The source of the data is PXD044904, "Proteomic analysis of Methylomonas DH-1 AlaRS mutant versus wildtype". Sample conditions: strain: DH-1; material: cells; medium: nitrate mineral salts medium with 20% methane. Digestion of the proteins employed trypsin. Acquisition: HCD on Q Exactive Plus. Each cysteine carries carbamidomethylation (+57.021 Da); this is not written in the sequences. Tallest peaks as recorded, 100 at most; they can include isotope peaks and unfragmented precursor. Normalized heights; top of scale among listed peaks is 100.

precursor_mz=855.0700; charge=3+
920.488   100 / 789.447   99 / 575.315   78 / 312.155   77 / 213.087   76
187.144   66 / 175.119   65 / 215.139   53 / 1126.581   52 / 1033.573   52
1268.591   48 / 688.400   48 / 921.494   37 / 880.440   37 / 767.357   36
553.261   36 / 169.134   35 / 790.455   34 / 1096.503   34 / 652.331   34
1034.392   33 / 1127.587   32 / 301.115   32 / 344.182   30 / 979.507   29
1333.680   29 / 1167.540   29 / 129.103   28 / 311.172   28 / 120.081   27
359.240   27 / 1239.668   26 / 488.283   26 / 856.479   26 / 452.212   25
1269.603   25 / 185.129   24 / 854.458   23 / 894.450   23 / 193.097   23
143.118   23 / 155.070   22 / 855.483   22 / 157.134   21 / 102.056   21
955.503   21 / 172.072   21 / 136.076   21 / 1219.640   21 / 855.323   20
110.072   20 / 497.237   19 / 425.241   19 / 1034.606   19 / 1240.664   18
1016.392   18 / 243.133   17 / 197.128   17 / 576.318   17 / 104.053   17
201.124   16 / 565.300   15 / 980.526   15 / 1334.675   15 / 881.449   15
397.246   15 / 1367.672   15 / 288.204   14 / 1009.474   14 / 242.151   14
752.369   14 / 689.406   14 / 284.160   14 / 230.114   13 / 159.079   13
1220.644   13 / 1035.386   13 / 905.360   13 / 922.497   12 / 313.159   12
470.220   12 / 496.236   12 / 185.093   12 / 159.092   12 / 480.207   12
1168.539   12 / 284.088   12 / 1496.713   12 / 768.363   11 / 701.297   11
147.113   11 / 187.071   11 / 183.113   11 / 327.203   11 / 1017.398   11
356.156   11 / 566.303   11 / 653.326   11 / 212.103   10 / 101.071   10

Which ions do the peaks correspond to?
175.12 (y1 +R), 288.20 (y2 +L), 359.24 (y3 +A), 488.28 (y4 +E), 575.32 (y5 +S), 688.40 (y6 +L), 789.45 (y7 +T), 920.49 (y8 +M), 1033.57 (y9 +L), 1219.64 (y11 +GE), 1333.68 (y12 +N), 185.13 (b2 +AL), 242.15 (b3 +G), 905.36 (b9), 1016.39 (b10-H2O), 157.13 (a2), 301.12 (int NGE), 311.17 (int PVN), 497.24 (int PVNGE), 102.06 (immonium E), 104.05 (immonium M), 576.32 (y5 M+1), 689.41 (y6 M+1), 790.46 (y7 M+1), 921.49 (y8 M+1), 922.50 (y8 M+2), 1017.40 (b10-H2O M+1), 1220.64 (y11 M+1), 1334.68 (y12 M+1)

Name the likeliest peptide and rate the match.
ALGCTGTEDEPVNGELMTLSEALR
Conf.: high

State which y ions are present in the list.
y1, y2, y3, y4, y5, y6, y7, y8, y9, y11 and y12.